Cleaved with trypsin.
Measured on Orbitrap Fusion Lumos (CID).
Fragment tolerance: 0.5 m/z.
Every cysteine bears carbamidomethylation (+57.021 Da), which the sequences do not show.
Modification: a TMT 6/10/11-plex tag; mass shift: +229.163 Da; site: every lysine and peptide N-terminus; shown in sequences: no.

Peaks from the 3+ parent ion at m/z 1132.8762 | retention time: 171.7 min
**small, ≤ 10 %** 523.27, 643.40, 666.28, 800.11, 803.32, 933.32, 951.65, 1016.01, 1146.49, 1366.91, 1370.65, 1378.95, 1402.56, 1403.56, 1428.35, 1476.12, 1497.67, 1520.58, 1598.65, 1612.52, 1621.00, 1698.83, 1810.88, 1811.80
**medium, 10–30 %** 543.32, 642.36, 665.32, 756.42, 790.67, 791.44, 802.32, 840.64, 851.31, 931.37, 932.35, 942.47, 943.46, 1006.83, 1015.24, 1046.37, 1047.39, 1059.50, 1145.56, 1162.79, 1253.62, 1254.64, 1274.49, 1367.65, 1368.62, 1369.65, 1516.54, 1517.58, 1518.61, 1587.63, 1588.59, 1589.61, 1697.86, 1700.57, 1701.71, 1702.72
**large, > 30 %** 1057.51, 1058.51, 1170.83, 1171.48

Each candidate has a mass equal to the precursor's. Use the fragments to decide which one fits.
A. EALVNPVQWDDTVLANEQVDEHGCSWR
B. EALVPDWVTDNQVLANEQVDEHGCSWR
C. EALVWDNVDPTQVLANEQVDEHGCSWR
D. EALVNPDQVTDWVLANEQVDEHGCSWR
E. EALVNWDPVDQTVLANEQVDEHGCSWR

Best fit: E

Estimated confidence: 99%
Fragment matches:
b3: 543.32
b4: 642.36
b4 isotope: 643.40
y5: 665.32
y5 isotope: 666.28
b5: 756.42
y6: 802.32
y6 isotope: 803.32
y14 2+: 851.31
y7: 931.37
y7 isotope: 932.35
b6: 942.47
y17 2+: 1015.24
y8: 1046.37
b7: 1057.51
b7 isotope: 1058.51
y9: 1145.56
y9 isotope: 1146.49
y20 2+: 1170.83
b9: 1253.62
b9 isotope: 1254.64
b22 2+: 1366.91
b10: 1368.62
y11: 1402.56
y25-NH3 2+: 1476.12
y12: 1516.54
y12 isotope: 1517.58
y13: 1587.63
y14: 1700.57
y14 isotope: 1701.71